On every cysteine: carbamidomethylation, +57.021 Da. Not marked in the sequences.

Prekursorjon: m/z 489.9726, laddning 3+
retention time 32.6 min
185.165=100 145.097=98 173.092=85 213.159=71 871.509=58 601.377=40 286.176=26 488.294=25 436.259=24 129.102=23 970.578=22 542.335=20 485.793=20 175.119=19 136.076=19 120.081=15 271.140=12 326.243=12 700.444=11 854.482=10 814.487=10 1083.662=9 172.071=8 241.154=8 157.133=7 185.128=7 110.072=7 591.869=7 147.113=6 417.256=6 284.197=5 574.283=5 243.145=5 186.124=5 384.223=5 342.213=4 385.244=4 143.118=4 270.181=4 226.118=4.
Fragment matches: 145.097 = a2; 157.133 = int AL-CO; 172.071 = int GN; 173.092 = b2; 175.119 = y1; 185.128 = int AL; 185.165 = int LV-CO; 213.159 = int LV; 243.145 = int NK; 270.181 = int LVG; 271.140 = int VGN; 284.197 = int ALV; 286.176 = b3; 326.243 = int LVL; 342.213 = y6-NH3++; 384.223 = int LVGN; 385.244 = b4; 417.256 = y3; 436.259 = y8++; 485.793 = y9++; 488.294 = y4; 542.335 = y10++; 591.869 = y11++; 601.377 = y5; 700.444 = y6; 814.487 = y7; 854.482 = y8-NH3; 871.509 = y8; 970.578 = y9; 1083.662 = y10
Best candidate: TALVLVGNVLANKR (almost certain)
Mass error: +1.8 ppm
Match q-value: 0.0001
Protein match: Precorrin-4 C(11)-methyltransferase (cobM, C7GA35)
Organism: Roseburia intestinalis
Observed mass: 1466.896 Da
Stretches of unproven order: T1-A2, N12-K13

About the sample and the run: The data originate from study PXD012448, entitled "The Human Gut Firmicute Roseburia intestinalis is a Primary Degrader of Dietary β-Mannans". Organism: Roseburia intestinalis L1-82. Digest: trypsin. The instrument was Q Exactive, and the fragmentation method was HCD.